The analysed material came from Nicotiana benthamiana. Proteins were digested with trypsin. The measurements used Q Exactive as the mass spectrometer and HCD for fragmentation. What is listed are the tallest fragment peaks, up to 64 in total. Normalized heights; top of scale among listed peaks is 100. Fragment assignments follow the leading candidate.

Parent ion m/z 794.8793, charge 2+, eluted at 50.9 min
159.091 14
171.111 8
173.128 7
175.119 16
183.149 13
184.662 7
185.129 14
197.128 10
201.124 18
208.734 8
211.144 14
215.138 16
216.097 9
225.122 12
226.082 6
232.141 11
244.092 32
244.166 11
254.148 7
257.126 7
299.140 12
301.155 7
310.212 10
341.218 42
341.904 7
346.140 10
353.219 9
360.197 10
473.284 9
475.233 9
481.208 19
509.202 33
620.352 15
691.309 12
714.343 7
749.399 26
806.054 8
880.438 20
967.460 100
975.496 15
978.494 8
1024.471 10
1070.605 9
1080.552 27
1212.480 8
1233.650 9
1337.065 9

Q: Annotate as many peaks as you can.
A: 175.12 y_1, 232.14 y_2, 360.20 y_3, 473.28 y_4, 620.35 y_5, 749.40 y_6, 880.44 y_7, 967.46 y_8, 1080.55 y_9, 346.14 b_3, 509.20 b_4, 475.23 y_8-H2O^2, 691.31 b_6-H2O, 481.21 a_4, 173.13 internal-LS-CO, 201.12 internal-LS

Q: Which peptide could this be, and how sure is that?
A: [Gln->pyro-Glu]-QAYYLSMEFLQGR, 99%

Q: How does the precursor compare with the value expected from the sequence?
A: That is an error of +3.1 ppm, since the calculated m/z is 794.8769.

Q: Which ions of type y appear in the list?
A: y1, y2, y3, y4, y5, y6, y7, y8 and y9.

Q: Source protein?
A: Alpha-1,4 glucan phosphorylase (LOC104227105, A0A1U7WS86, Nicotiana sylvestris), residues 139 to 151 (shared; other genes: 5).